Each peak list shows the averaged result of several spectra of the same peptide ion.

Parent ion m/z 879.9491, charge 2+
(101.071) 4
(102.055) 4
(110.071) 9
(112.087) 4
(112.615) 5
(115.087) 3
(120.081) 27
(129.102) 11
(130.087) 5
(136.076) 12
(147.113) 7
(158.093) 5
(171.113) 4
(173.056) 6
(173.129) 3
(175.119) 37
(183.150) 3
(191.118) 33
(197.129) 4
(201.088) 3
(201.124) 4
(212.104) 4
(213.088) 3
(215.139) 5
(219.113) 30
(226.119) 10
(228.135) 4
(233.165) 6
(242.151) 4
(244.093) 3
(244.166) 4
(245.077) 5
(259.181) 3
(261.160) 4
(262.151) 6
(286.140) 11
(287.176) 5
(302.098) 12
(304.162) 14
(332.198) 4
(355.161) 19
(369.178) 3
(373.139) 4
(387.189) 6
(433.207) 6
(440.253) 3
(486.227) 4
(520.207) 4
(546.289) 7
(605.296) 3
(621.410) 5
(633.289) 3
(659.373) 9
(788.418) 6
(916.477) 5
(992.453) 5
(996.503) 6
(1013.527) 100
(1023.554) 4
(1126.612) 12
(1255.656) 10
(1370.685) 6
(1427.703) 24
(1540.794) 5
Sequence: AFIGDEIPQEILEER
Estimated confidence: 99%
PTMs: none
Calculated mass: 1757.8836 Da
Matched intensity: 75%
Protein: Threonine synthase (thrC, P00934)
Species: Escherichia coli
Order taken from the database: A1-F2
Fragment annotation:
- 1013.527: y(8)
- 175.119: y(1)
- 191.118: a(2)
- 219.113: b(2)
- 120.081: immonium F
- 1427.703: y(12)
- 355.161: int. PQE
- 304.162: y(2)
- 302.098: int. GDE
- 1126.612: y(9)
- 286.140: int. IGD
- 1255.656: y(10)
- 226.119: int. PQ
- 659.373: y(5)
- 546.289: y(4)
- 233.165: int. FI-CO
- 173.056: int. GD
- 433.207: y(3)
- 788.418: y(6)
- 996.503: y(8)-NH3
- 1370.685: y(11)
- 245.077: int. DE
- 1540.794: y(13)
- 158.093: y(1)-NH3
- 916.477: y(7)
- 101.071: immonium Q
- 261.160: int. FI
- 171.113: int. IG
- 102.055: immonium E
- 332.198: b(3)
- 112.087: immonium R-NH3
- 633.289: b(6)
- 605.296: a(6)

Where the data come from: In terms of species, the sample is from Escherichia coli. The technique used to fragment the peptides was HCD.